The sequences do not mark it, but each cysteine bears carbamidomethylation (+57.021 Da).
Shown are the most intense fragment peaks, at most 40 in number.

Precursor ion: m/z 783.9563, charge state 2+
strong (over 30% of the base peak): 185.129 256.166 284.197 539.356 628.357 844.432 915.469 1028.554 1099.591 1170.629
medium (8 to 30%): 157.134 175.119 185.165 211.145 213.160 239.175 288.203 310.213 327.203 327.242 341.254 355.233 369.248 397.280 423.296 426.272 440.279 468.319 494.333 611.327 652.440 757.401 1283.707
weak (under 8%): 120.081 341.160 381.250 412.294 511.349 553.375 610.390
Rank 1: ALVLAALASEPGWLR
Match confidence: high
Modifications: none
Error: +3.2 ppm
Protein match: 3-phosphoshikimate 1-carboxyvinyltransferase (aroA, A0ABY6IEF2)
Location: 36-50
Protein's organism: Streptomyces peucetius
Order not fixed by the main ion series: A1-L2, P11-W13
What each peak is: 628.357: y5, 915.469: y8, 185.129: b2, 284.197: b3, 844.432: y7, 1028.554: y9, 1099.591: y10, 1170.629: y11, 256.166: internal LAA, 539.356: b6, 157.134: a2, 175.119: y1, 355.233: internal VLAA, 327.203: internal AALA, 468.319: b5, 757.401: y6, 1283.707: y12, 369.248: internal LAAL, 397.280: b4, 213.160: internal LV, 611.327: y5-NH3, 288.203: y2, 185.165: internal LV-CO, 652.440: b7, 341.160: internal PGW

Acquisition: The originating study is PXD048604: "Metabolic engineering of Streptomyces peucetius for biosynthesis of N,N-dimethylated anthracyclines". Source species: Streptomyces peucetius subsp. caesius. The enzyme used for digestion was trypsin. The fragmentation method was HCD, and the measurements were made on Q Exactive HF.